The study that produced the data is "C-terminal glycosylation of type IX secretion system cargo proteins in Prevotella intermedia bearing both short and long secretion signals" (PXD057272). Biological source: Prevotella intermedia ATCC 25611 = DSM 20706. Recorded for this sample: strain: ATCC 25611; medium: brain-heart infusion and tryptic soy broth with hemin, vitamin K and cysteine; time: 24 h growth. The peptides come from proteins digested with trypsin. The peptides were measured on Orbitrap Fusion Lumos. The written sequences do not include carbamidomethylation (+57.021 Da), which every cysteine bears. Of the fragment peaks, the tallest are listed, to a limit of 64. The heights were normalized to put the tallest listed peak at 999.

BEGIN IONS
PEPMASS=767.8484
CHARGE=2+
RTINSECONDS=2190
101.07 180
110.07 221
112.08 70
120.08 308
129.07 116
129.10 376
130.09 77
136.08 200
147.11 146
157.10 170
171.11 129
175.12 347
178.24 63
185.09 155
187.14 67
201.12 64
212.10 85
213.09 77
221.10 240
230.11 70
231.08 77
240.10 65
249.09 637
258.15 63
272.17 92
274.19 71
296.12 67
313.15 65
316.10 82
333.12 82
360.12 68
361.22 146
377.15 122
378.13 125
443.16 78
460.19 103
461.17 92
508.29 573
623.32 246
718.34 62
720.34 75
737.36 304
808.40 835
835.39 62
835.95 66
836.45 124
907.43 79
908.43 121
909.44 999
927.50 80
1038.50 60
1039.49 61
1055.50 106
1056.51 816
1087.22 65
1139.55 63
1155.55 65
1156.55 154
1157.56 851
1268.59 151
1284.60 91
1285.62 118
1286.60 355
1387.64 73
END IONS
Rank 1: M(+15.99)TQ(+0.98)TFTANDFSVR
Certainty: 85%
Lower-ranked matches: M(+15.99)TQTFTANDFSVR as its M+1 isotope (prob. 15%)
The 1 Da shift has two readings: isotope or deamidation.
Mods: oxidation on M1 and deamidation on Q3
Calculated monoisotopic mass: 1533.6770 Da
Mass error: +3.4 ppm
Intensity explained: 66%
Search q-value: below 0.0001
Stretches of unproven order: none
Peak labels (best match): 120.08 -> Imm-F, 175.12 -> y(1), 185.09 -> b(2)-CH4SO, 221.10 -> a(2), 231.08 -> b(2)-H2O, 249.09 -> b(2), 274.19 -> y(2), 360.12 -> b(3)-H2O, 361.22 -> y(3), 377.15 -> int NDF, 378.13 -> b(3), 461.17 -> b(4)-H2O, 508.29 -> y(4), 623.32 -> y(5), 720.34 -> y(6)-NH3, 737.36 -> y(6), 808.40 -> y(7), 909.44 -> y(8), 1038.50 -> y(9)-H2O, 1039.49 -> y(9)-NH3, 1056.51 -> y(9), 1139.55 -> y(10)-H2O, 1157.56 -> y(10), 1268.59 -> y(11)-H2O, 1286.60 -> y(11), 1387.64 -> y(12)